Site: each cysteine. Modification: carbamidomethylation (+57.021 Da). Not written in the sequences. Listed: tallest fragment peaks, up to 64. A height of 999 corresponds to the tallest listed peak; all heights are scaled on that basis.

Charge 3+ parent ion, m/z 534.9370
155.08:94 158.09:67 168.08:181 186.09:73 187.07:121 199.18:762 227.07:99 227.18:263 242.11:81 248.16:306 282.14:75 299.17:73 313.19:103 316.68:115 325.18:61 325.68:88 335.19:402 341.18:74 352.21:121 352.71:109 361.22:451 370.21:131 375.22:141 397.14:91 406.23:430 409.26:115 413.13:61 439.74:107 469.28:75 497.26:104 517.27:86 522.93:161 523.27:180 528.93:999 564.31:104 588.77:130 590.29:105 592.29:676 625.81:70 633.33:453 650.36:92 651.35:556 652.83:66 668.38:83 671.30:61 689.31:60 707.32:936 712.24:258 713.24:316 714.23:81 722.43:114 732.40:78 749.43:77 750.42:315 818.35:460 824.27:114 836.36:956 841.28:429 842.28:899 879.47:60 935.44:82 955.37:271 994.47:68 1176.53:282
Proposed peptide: QGIKPGSVEDGEASTK
Estimated probability: 0.99
Close rivals: n/a
Precursor error: -0.3 ppm
Share of listed intensity explained: 61%
Bonds covered: 10 of 15
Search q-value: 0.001
Species: Ramazzottius varieornatus
Stretches of unproven order: Q1-G2, P5-S7, G11-E12, T15-K16
Matched peaks: parent-H2O³⁺ = 528.93, y8 = 836.36, y7 = 707.32, y6 = 592.29, b7-NH3 = 651.35, y8-H2O = 818.35, y4 = 406.23, y3 = 335.19, b8-NH3 = 750.42, y2 = 248.16, y12 = 1176.53, b2-H2O = 168.08, b8-H2O²⁺ = 375.22, internal KPGS = 370.21, y12²⁺ = 588.77, internal GE = 187.07, b4-H2O = 409.26, b9-H2O²⁺ = 439.74, b12-H2O²⁺ = 590.29, b10-H2O²⁺ = 497.26, b6-NH3 = 564.31, internal PG = 155.08, b7-H2O = 650.36, b7-H2O²⁺ = 325.68, y5-H2O = 517.27, b7 = 668.38, y9 = 935.44, internal PGS = 242.11, b8-H2O = 749.43, b3-NH3 = 282.14, internal PGSV = 341.18, b3 = 299.17, b2 = 186.09, b13-H2O²⁺ = 625.81, b10-NH3 = 994.47, a2 = 158.09, y13²⁺ = 652.83, y7-H2O = 689.31

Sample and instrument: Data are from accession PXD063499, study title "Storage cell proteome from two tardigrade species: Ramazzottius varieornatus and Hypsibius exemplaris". Organisms in this study: Ramazzottius varieornatus and Hypsibius exemplaris. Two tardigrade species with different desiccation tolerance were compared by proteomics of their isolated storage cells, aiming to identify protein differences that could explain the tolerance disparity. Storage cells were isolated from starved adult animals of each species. Experimental condition: material: storage cells; treatment: starved 48 h. Digest: trypsin. Mass spectrometer: Orbitrap Exploris 480. Fragmentation method: HCD.